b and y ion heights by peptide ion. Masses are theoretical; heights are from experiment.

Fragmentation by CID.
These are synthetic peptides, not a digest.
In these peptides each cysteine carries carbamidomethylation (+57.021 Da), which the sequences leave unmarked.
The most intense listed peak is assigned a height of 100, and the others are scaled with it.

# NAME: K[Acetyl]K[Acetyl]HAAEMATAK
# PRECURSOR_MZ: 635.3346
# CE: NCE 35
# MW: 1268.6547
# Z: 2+
m/z (Th);RA [%];assignment
218.150;5;y2
310.679;1;b5(2+)
319.198;9;y3
341.218;34;b2
375.201;2;b6(2+)
390.235;5;y4
396.700;2;y8(2+)
440.721;6;b7(2+)
465.229;32;y9(2+)
476.239;4;b8(2+)
478.277;18;b3
521.275;28;y5
526.763;5;b9(2+)
549.314;15;b4
550.282;17;y10(2+)
562.282;5;b10(2+)
620.352;10;b5
650.318;7;y6
721.355;28;y7
749.394;20;b6
792.392;33;y8
880.435;10;b7
929.451;100;y9
951.472;16;b8
1052.519;11;b9
1099.556;3;y10
1123.556;17;b10

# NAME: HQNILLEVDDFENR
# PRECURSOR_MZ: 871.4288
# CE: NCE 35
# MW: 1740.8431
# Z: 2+
m/z (Th);RA [%];assignment
266.125;7;b2
289.162;7;y2
380.168;10;b3
418.204;4;y3
424.735;4;b7(2+)
447.701;3;y7(2+)
474.269;1;b8(2+)
493.252;15;b4
512.223;3;y8(2+)
565.273;28;y4
568.765;6;y9(2+)
589.296;3;b10(2+)
606.336;27;b5
625.307;6;y10(2+)
662.830;4;b11(2+)
680.300;27;y5
681.849;3;y11(2+)
719.420;24;b6
727.352;7;b12(2+)
738.870;100;y12(2+)
784.373;10;b13(2+)
795.327;27;y6
802.899;18;y13(2+)
848.462;33;b7
894.395;30;y7
947.531;15;b8
1023.438;42;y8
1062.558;24;b9
1136.522;45;y9
1177.585;16;b10
1249.606;31;y10
1324.653;1;b11
1362.690;13;y11
1453.696;7;b12
1476.733;31;y12
1567.739;3;b13
1604.792;4;y13

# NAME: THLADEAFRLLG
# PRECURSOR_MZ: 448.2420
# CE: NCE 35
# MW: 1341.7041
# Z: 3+
m/z (Th);RA [%];assignment
189.123;2;y2
302.207;2;y3
303.192;11;y5(2+)
334.156;6;b6(2+)
338.711;10;y6(2+)
352.198;2;b3
369.674;26;b7(2+)
403.232;3;y7(2+)
423.235;61;b4
458.309;7;y4
521.259;11;b9(2+)
538.262;7;b5
577.801;100;b10(2+)
605.377;27;y5
621.336;2;y11(2+)
634.343;29;b11(2+)
667.305;8;b6
676.414;4;y6
738.342;5;b7

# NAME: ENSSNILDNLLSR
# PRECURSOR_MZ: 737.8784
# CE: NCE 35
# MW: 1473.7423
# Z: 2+
m/z (Th);RA [%];assignment
244.093;2;b2
262.151;15;y2
375.235;16;y3
488.319;10;y4
532.200;2;b5
572.820;2;y10(2+)
602.362;20;y5
616.336;4;y11(2+)
645.284;8;b6
673.357;1;y12(2+)
717.389;52;y6
758.368;3;b7
830.473;100;y7
873.395;6;b8
943.557;20;y8
987.438;2;b9
1057.600;9;y9
1100.522;4;b10
1144.632;5;y10
1213.606;8;b11
1231.664;7;y11
1300.638;3;b12

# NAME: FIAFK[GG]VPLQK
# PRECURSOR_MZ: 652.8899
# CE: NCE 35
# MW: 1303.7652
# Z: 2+
m/z (Th);RA [%];assignment
261.160;14;b2
275.171;3;y2
332.197;12;b3
388.255;2;y3
413.761;7;y6(2+)
479.265;5;b4
485.308;100;y4
487.295;27;y7(2+)
522.814;79;y8(2+)
579.356;5;y9(2+)
584.377;44;y5
721.403;22;b5
820.472;69;b6
826.515;27;y6
917.524;2;b7
973.583;22;y7
1030.608;4;b8
1044.620;35;y8
1158.667;12;b9